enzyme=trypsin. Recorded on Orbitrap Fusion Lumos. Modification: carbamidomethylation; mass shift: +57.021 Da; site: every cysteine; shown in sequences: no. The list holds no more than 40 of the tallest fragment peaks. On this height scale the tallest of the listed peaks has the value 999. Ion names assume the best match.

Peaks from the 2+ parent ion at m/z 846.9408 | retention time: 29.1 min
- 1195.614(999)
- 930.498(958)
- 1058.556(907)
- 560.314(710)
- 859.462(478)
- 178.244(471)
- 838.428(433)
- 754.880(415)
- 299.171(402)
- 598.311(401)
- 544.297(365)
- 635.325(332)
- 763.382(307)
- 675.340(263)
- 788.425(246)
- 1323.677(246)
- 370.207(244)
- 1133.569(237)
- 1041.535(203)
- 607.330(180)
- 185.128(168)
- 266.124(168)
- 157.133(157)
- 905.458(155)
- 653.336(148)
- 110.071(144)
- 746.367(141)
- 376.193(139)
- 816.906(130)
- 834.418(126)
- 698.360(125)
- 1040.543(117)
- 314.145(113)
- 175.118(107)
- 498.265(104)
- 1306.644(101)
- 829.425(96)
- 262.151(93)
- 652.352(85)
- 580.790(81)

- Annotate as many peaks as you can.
  175.118 y1 +R | 262.151 y2 +S | 376.193 y3 +N | 560.314 y5 +AL | 675.340 y6 +D | 788.425 y7 +L | 859.462 y8 +A | 930.498 y9 +A | 1058.556 y10 +Q | 1195.614 y11 +H | 598.311 y11++ | 1323.677 y12 +Q | 754.880 y14++ +NA | 185.128 b2 +AI | 299.171 b3 +N | 370.207 b4 +A | 498.265 b5 +Q | 635.325 b6 +H | 763.382 b7 +Q | 834.418 b8 +A | 905.458 b9 +A | 1133.569 b11 +LD | 1040.543 y10-H2O | 1041.535 y10-NH3 | 1306.644 y12-NH3 | 653.336 y12-H2O++ | 157.133 a2 | 607.330 a6 | 838.428 parent-NH3++ | 266.124 int. QH | 314.145 int. NAQ | 110.071 immonium H

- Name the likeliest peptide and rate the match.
  AINAQHQAALDALNSR - near certain

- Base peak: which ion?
  Ion y11 is the peak at m/z 1195.614: the last 11 residues (HQAALDALNSR), charge 1+.